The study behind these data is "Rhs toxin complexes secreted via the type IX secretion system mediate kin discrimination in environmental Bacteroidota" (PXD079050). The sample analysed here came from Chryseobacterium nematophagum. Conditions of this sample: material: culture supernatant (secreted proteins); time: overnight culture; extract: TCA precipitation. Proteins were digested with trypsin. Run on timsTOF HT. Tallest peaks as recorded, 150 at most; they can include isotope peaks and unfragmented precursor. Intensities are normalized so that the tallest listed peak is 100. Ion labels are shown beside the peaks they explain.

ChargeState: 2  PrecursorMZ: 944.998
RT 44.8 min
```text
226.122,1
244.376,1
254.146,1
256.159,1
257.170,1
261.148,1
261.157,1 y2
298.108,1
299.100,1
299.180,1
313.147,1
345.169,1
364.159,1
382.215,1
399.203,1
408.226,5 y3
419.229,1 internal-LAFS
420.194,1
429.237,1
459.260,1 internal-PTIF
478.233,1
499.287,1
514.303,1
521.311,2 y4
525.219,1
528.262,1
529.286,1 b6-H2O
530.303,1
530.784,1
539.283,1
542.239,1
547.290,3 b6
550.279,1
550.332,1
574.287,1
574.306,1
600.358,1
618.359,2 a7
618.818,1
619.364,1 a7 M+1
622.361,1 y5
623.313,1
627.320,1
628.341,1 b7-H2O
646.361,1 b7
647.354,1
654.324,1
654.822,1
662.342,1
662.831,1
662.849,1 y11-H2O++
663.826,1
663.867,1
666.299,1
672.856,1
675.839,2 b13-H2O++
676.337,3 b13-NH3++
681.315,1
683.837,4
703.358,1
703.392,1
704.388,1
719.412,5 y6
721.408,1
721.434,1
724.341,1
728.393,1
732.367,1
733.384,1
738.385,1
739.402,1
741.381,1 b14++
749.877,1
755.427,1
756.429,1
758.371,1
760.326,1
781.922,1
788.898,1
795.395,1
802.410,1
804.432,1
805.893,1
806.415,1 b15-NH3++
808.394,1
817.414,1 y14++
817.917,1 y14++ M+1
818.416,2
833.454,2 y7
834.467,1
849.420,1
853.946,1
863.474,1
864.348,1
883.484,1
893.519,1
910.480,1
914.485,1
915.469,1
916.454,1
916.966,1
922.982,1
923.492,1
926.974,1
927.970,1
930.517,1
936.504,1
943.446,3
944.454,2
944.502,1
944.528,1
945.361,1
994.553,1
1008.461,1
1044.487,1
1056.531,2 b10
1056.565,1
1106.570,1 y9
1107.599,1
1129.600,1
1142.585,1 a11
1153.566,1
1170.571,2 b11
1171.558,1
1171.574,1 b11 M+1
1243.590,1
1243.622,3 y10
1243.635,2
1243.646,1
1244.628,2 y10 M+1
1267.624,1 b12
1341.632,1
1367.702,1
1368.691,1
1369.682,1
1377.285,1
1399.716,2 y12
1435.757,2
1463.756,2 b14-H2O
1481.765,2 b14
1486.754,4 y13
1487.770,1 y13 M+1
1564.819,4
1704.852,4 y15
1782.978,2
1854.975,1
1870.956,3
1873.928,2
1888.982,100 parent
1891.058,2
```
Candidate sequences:
- ALAFSGVHC(+57.02)INPTIFNK, 99%
PTMs: carbamidomethylation on C9
Formula: C86H133N23O23S
Share of listed intensity explained: 66%
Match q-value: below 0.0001
Protein match: Nucleotidyltransferase family protein (D1631_02160, A0A3M7TCS5)
Position in protein: 173-189
Species: Chryseobacterium nematophagum
Measured neutral mass: 1887.981 Da